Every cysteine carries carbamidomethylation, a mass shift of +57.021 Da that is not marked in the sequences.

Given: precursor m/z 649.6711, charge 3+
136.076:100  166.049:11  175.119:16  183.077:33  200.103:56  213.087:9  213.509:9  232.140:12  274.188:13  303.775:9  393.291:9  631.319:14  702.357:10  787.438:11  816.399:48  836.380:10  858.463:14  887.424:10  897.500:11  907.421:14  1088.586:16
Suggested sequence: AQLDKIVEYANANRVDQ
Estimated confidence: fairly high
Other candidates: n/a
Mods: none
Elemental formula: C83H135N25O29
Theoretical neutral mass: 1945.9858 Da
Explained intensity: 65%
Backbone bonds with an ion: 6 of 16
Order taken from the database: A1-Q2, L3-E8, N13-Q17
Peaks accounted for:
136.076 → Y immonium
200.103 → b2
816.399 → y7
183.077 → b2-NH3
631.319 → y5
897.500 → b8
702.357 → y6
887.424 → y8

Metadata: The sample originates from Microbacterium sp. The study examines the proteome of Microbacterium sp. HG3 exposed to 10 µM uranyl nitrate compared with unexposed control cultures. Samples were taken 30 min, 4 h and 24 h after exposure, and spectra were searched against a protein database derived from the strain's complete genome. Sample conditions: strain: HG3. Proteolysis was carried out with trypsin. Tandem mass spectra were obtained on Q Exactive HF.